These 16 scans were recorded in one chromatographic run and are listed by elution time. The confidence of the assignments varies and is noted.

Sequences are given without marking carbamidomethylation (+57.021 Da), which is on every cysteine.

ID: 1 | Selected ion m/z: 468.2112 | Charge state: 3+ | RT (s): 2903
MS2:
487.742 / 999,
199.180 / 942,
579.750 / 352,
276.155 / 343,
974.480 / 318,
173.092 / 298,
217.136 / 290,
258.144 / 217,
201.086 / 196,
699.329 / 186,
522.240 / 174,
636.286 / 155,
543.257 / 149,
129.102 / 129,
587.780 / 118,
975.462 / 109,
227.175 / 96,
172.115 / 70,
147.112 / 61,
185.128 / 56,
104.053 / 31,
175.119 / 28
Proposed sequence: MIDAMHEDERR
Estimated confidence: 0.90
Elemental formula: C55H91N19O20S2
Source protein: Cysteine--tRNA ligase (cysS, Q88IU4)
Residues: 92-102
Order taken from the database: A4-R10
What each peak is: 104.053 imm M, 175.119 y1, 217.136 a2, 522.240 y8++, 579.750 y9++, 636.286 y10++

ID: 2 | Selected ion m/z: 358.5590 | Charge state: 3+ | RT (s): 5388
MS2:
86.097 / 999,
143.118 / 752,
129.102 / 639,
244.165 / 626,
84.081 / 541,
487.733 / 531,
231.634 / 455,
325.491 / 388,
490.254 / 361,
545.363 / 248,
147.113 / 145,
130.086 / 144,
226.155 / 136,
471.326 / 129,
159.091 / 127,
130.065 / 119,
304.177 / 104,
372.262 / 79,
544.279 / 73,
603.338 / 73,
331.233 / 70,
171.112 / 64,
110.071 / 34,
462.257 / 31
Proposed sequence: RFWLVKPK
Estimated confidence: 0.99
Elemental formula: C54H84N14O9
Source protein: Glutamate synthase [NADPH] large chain (gltB, Q88CV4)
Residues: 1458-1465
Order taken from the database: R1-F2
What each peak is: 84.081 imm K-NH3, 86.097 imm L/I, 129.102 y1-H2O, 130.086 y1-NH3, 147.113 y1, 159.091 imm W, 226.155 y2-H2O, 244.165 y2, 304.177 b2, 372.262 y3, 462.257 a3, 471.326 y4, 490.254 b3, 603.338 b4

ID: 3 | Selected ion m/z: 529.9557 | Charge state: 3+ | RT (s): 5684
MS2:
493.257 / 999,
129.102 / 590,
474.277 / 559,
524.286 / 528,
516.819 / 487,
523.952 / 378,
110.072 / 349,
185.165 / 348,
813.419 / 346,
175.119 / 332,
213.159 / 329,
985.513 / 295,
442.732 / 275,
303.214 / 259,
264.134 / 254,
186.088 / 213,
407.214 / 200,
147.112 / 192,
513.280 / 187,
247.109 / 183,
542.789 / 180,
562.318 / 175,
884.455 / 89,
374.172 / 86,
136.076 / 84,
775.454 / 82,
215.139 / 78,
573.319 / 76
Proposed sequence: QYVLVTAGGHGSLGTK
Estimated confidence: 0.90
Elemental formula: C70H114N20O22
Source protein: Quinoprotein glucose dehydrogenase (gcd, Q88MX4)
Residues: 776-791
Order taken from the database: Q1-L4, G8-H10, G11-T15
What each peak is: 110.072 imm H, 129.102 y1-H2O, 136.076 imm Y, 147.112 y1, 185.165 int VL-CO, 186.088 int AGG, 213.159 int VL, 264.134 a2, 374.172 b3-NH3, 407.214 y9++, 442.732 y10++, 493.257 y11++, 523.952 precursor-H2O+++, 524.286 precursor-H2O+++ M+1, 542.789 y12++, 562.318 y6, 813.419 y9, 884.455 y10, 985.513 y11

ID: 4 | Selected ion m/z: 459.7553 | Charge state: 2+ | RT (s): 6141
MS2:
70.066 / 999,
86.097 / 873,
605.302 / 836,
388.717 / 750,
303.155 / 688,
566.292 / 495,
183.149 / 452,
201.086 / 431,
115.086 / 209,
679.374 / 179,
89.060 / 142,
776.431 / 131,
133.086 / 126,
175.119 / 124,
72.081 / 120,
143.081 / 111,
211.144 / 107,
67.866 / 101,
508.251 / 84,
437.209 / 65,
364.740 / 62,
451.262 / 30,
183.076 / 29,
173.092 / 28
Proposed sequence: AAPIDLYR
Estimated confidence: 0.99
Elemental formula: C42H67N11O12
Order taken from the database: L6-Y7
What each peak is: 70.066 imm P, 86.097 imm L/I, 115.086 a2, 143.081 b2, 175.119 y1, 183.149 int PI-CO, 211.144 int PI, 388.717 y6++, 451.262 y3, 566.292 y4, 679.374 y5, 776.431 y6

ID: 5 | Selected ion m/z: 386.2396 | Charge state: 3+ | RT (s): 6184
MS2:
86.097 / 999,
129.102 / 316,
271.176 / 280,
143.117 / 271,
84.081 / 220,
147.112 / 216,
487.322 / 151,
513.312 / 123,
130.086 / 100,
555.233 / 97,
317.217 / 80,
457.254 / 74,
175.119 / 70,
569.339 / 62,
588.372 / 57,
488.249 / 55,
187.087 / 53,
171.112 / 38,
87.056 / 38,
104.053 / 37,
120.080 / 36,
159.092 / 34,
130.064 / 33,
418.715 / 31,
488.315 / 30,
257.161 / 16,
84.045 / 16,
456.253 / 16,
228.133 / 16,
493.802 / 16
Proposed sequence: AVRELTGLGLK
Estimated confidence: 0.99
Elemental formula: C51H93N15O15
Source protein: Large ribosomal subunit protein bL12 (rplL, P0A157)
Residues: 72-82
Order taken from the database: A1-V2, R3-E4, G7-L8, G9-L10
What each peak is: 84.045 imm E-H2O, 84.081 imm K-NH3, 86.097 imm L/I, 129.102 y1-H2O, 130.086 y1-NH3, 143.117 a2, 147.112 y1, 171.112 b2, 228.133 int GLG, 317.217 y3, 456.253 b4, 487.322 y5, 493.802 y9++, 569.339 b5, 588.372 y6

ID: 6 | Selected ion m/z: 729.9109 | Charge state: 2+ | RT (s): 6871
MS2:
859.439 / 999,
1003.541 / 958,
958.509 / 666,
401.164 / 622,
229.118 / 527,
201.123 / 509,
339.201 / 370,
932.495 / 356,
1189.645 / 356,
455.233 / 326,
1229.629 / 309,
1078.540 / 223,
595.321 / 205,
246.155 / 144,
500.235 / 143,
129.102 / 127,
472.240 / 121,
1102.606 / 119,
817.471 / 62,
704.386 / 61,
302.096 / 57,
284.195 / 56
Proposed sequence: LGVSVADLTAEQKK
Estimated confidence: 0.90
Elemental formula: C63H111N17O22
Source protein: Probable periplasmic serine endoprotease DegP-like (Pput_4291, A5W8F5)
Residues: 389-402
Order taken from the database: L1-V3, T9-K14
What each peak is: 129.102 y1-H2O, 339.201 b4-H2O, 595.321 y11++, 704.386 y6, 817.471 y7, 932.495 y8, 1003.541 y9, 1102.606 y10, 1189.645 y11
Probable second peptide in the scan: VEGDVVGAYLHGNK [z=2] - 229.118 b2, 401.164 b4, 455.233 y4, 500.235 b5, 859.439 y8, 958.509 y9

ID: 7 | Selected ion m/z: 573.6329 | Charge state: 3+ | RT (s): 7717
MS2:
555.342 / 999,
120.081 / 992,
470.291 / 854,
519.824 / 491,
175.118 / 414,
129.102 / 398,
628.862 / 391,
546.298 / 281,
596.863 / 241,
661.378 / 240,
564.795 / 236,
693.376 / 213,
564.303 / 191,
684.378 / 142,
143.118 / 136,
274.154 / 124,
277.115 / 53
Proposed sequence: EGFEM[Oxidation]AVGRPEVIIR
Estimated confidence: 0.90
Elemental formula: C75H123N21O23S
Source protein: Large ribosomal subunit assembly factor BipA (typA, Q88CY5)
Residues: 376-390
Order taken from the database: E1-F3, G8-I14
What each peak is: 120.081 imm F, 175.118 y1, 470.291 y8++, 519.824 y9++, 555.342 y10++, 596.863 y11-CH4SO++, 628.862 y11++, 661.378 y12-CH4SO++, 684.378 y12-H2O++, 693.376 y12++

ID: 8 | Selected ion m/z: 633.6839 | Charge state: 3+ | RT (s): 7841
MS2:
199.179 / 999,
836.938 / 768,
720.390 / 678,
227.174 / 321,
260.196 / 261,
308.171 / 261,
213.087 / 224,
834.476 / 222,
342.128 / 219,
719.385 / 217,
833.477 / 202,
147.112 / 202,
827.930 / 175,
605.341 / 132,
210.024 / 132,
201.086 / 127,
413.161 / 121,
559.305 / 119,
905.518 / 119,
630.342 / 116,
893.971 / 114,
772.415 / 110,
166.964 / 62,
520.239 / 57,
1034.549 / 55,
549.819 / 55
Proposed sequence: LLETVQTLKQDAPSDLK
Estimated confidence: 0.90
Elemental formula: C83H143N21O29
Source protein: L-alpha-hydroxyglutaric acid gamma-lactonase (ppgL, Q88LB4)
Residues: 357-373
Order taken from the database: T4-D11, P13-D15
What each peak is: 147.112 y1, 199.179 a2, 227.174 b2, 260.196 y2, 559.305 y5, 630.342 y6, 772.415 y14++, 827.930 y15-H2O++, 836.938 y15++

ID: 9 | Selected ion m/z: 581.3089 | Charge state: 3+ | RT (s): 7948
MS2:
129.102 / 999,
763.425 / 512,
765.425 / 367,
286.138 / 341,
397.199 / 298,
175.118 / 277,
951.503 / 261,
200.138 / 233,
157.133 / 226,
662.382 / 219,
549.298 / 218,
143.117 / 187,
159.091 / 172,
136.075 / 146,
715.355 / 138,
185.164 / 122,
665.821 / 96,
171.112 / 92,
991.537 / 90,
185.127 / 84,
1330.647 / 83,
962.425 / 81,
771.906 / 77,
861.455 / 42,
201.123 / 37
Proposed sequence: AKIVSYEWGEYIKR
Estimated confidence: 0.75
Other possibilities: AKIVSYEWGEYLKR (0.10)
The I/L forms fit the peaks equally well.
What each peak is under the best match: 136.075 imm Y, 159.091 imm W, 175.118 y1, 200.138 b2, 662.382 b6, 665.821 y10++, 715.355 y11++, 765.425 y6, 771.906 y12++, 951.503 y7, 1330.647 y10
Probable second peptide in the scan: GLDITLTTTAR [z=2] - 171.112 b2, 286.138 b3, 549.298 y5, 763.425 y7, 991.537 y9

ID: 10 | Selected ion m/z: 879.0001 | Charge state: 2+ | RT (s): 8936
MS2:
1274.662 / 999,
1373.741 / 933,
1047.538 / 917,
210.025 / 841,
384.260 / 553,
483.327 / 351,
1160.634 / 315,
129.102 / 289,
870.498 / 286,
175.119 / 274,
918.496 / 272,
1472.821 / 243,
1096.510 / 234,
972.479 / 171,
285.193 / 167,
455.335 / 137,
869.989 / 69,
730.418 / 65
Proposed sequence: KGVVVNIESTVQSIQR
Estimated confidence: 0.99
Elemental formula: C75H133N23O25
Source protein: Cell division protein FtsA (ftsA, Q88N72)
Residues: 48-63
Order taken from the database: K1-V3, S9-T10, V11-Q15
What each peak is: 175.119 y1, 285.193 b3, 384.260 b4, 455.335 a5, 483.327 b5, 730.418 y6, 869.989 precursor-H2O++, 870.498 precursor-NH3++, 918.496 y8, 1047.538 y9, 1160.634 y10, 1274.662 y11, 1373.741 y12, 1472.821 y13

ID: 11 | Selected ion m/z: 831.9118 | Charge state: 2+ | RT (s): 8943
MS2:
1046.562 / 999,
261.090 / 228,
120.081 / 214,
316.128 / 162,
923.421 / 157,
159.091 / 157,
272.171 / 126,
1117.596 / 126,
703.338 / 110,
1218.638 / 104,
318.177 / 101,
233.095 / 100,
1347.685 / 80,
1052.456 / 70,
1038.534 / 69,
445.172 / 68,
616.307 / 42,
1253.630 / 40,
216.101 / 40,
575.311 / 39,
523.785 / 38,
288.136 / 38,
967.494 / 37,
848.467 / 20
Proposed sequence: WEETAPTGPLSVYGR
Estimated confidence: 0.90
Elemental formula: C75H111N19O24
Source protein: dTDP-4-dehydrorhamnose reductase (rfbD, Q88LZ2)
Residues: 117-131
Order taken from the database: W1-E2, P6-T7, G8-R15
What each peak is: 159.091 imm W, 288.136 a2, 316.128 b2, 445.172 b3, 523.785 y10++, 848.467 y8, 1046.562 y10, 1117.596 y11, 1218.638 y12, 1347.685 y13

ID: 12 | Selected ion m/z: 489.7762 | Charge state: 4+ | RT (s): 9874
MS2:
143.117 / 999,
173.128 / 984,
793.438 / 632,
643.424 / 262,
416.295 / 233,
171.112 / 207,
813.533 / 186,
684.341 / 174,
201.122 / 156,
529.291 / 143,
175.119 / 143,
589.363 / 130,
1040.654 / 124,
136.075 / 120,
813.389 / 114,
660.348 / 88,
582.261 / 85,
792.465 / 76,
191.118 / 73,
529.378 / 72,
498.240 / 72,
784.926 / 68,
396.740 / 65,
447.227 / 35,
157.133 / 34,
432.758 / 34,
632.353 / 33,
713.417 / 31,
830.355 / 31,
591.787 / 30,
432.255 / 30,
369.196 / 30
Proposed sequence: GLTVCTFHNLGLNIIRK
Estimated confidence: 0.99
Elemental formula: C87H146N26O23S
Source protein: ATP-dependent DNA helicase Rep (rep, Q88CB7)
Residues: 79-95
Order taken from the database: G1-L2, T3-V4, T6-F7, N9-L10, G11-L12, I15-K17
What each peak is: 143.117 a2, 171.112 b2, 173.128 int TV-CO, 201.122 int TV, 416.295 y3, 529.291 y13+++, 529.378 y4, 589.363 y10++, 591.787 b11-H2O++, 643.424 y5, 713.417 y12++, 784.926 y13-NH3++, 793.438 y13++, 813.533 y7, 1040.654 y9

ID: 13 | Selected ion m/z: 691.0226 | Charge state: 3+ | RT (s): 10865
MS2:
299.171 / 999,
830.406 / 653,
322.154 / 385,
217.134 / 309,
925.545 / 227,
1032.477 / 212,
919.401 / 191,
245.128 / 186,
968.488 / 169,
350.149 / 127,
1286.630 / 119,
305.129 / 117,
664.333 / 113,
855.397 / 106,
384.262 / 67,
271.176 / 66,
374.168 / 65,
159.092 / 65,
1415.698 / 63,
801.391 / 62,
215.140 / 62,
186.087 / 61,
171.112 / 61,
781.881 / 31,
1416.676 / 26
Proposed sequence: LGQIPFEGSLDLHGMTVEK
Estimated confidence: 0.90
Elemental formula: C92H147N23O29S
Source protein: Smr domain protein (PP_1824, Q88LV3)
Residues: 87-105
Order taken from the database: L1-G2, G8-L12, G14-K19
What each peak is: 171.112 b2, 186.087 int GQ, 217.134 int PF-CO, 245.128 int PF, 271.176 a3, 299.171 b3, 374.168 int PFE, 664.333 y6, 781.881 y14++, 801.391 y7, 830.406 y15++, 1286.630 y12, 1415.698 y13

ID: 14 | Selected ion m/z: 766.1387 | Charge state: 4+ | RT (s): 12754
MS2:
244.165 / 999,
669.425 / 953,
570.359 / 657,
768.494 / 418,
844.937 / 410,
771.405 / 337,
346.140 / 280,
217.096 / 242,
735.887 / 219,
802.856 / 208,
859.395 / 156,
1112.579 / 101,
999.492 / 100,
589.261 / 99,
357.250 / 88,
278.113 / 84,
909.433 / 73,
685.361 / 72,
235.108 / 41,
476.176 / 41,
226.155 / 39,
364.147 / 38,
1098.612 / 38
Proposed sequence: FSEPDVDDKGNITEGLVFSNEVVGGVIPK
Estimated confidence: 0.90
Elemental formula: C136H213N33O47
Source protein: Elongation factor G 1 (fusA, Q88QN8)
Residues: 531-559
Order taken from the database: F1-S2, P4-G15, V17-F18, S19-E21, G24-V26, P28-K29
What each peak is: 217.096 b2-H2O, 226.155 y2-H2O, 235.108 b2, 244.165 y2, 346.140 b3-H2O, 357.250 y3, 364.147 b3, 570.359 y6, 669.425 y7, 768.494 y8, 802.856 b15++, 859.395 b16++, 1098.612 y11

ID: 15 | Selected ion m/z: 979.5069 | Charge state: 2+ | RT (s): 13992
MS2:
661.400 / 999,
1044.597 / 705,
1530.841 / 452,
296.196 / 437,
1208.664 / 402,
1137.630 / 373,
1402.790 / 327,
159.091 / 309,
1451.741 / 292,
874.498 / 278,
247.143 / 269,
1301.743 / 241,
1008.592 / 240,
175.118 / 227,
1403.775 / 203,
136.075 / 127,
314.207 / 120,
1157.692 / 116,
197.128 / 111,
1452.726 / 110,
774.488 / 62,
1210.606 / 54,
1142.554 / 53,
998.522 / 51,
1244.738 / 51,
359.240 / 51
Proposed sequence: VFIM[Oxidation]DQAESFLPLYLR
Estimated confidence: 0.99
Elemental formula: C92H140N20O25S
Source protein: Chaperone protein HtpG (htpG, Q88FB9)
Residues: 310-325
Order taken from the database: V1-F2, I3-M4, D5-Q6, S9-F10, P12-L15
What each peak is: 136.075 imm Y, 175.118 y1, 247.143 b2, 661.400 y5, 774.488 y6, 1008.592 y8, 1137.630 y9, 1208.664 y10, 1451.741 y12
Probable second peptide in the scan: ITVLGATGSIGLSTLDVIAR [z=2] - 314.207 b3, 359.240 y3, 874.498 y8, 1044.597 y10, 1157.692 y11, 1301.743 y13, 1402.790 y14, 1530.841 y16

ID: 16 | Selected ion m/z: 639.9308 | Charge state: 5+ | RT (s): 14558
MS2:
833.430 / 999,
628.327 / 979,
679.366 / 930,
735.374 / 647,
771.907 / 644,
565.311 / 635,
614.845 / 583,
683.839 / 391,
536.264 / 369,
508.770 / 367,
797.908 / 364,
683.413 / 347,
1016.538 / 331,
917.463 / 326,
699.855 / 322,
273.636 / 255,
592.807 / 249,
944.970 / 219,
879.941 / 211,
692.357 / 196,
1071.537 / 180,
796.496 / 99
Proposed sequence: PVPHDLLADLHVTADAFQALMDKDQGLHK
Estimated confidence: 0.90
Elemental formula: C142H223N39O43S
Source protein: DUF465 domain-containing protein (PP_4593, Q88E73)
Residues: 2-30
Order taken from the database: P1-D5, L6-V12, T13-D15, M21-K29
What each peak is: 273.636 b5++, 536.264 y9++, 565.311 y5-NH3, 592.807 y10++, 628.327 y11++, 683.839 y12-NH3++, 692.357 y12++, 797.908 b15++, 833.430 b16++, 944.970 y17++, 1071.537 y9

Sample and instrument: This sample is of Pseudomonas putida KT2440 origin. Sample details: strain: PaW85 (KT2440 isogenic); material: whole cells; genotype: rluA deletion; medium: M9 glucose + casamino acids; time: mid-log phase. Digestion of the proteins employed trypsin. The experiment used LTQ Orbitrap XL as its mass spectrometer.